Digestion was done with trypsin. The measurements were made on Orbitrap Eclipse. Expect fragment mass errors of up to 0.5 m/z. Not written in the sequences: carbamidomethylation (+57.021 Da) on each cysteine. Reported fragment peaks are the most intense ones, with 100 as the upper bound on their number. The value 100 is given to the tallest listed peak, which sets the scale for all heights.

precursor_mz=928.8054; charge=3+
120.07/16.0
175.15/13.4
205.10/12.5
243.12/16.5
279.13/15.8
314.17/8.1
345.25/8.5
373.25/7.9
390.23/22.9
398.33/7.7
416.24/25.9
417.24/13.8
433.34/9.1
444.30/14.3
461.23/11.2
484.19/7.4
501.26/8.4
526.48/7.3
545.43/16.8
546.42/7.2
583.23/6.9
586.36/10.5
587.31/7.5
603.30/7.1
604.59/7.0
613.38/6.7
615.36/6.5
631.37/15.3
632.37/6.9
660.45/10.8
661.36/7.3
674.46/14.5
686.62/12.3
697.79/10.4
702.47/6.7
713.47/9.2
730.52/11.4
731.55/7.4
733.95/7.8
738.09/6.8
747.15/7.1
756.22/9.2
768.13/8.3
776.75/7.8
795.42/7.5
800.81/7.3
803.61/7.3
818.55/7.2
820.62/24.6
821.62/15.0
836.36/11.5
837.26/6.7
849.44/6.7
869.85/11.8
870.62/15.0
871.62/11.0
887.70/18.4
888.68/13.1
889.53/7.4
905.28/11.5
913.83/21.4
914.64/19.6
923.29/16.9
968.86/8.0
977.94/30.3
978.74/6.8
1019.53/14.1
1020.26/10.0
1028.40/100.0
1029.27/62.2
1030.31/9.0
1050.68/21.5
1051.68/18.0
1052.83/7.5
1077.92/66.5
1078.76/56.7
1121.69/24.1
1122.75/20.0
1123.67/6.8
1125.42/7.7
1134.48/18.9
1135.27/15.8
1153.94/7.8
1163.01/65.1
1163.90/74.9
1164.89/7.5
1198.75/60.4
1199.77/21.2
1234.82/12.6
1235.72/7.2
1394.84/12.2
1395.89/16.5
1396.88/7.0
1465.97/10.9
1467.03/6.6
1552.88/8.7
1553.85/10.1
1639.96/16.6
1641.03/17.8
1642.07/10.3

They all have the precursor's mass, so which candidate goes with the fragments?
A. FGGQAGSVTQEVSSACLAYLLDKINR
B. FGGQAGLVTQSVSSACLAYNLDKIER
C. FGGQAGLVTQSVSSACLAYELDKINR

Answer: B, FGGQAGLVTQSVSSACLAYNLDKIER. The number of matched b and y ions is 7 for A, 28 for B and 25 for C.

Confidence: near certain
Labelled peaks: 175.15: y1, 205.10: b2, 373.25: b4-NH3, 390.23: b4, 433.34: a5, 444.30: b5-NH3 or y7(2+), 461.23: b5, 501.26: b6-NH3, 545.43: y4, 546.42: y4 M+1, 613.38: b7-H2O, 631.37: b7, 632.37: b7 M+1, 660.45: y5, 702.47: a8, 713.47: b8-NH3, 730.52: b8, 768.13: y13-H2O(2+), 803.61: a9, 820.62: y14(2+), 887.70: y7, 888.68: y7 M+1, 913.83: y16(2+), 923.29: prec-H2O(3+), 977.94: y17(2+), 1028.40: y18(2+), 1050.68: y8, 1051.68: y8 M+1, 1077.92: y19(2+), 1121.69: y9, 1122.75: y9 M+1, 1134.48: y20(2+), 1163.01: y21(2+), 1234.82: y10, 1235.72: y10 M+1, 1394.84: y11, 1465.97: y12, 1467.03: y12 M+1, 1552.88: y13, 1553.85: y13 M+1, 1639.96: y14, 1641.03: y14 M+1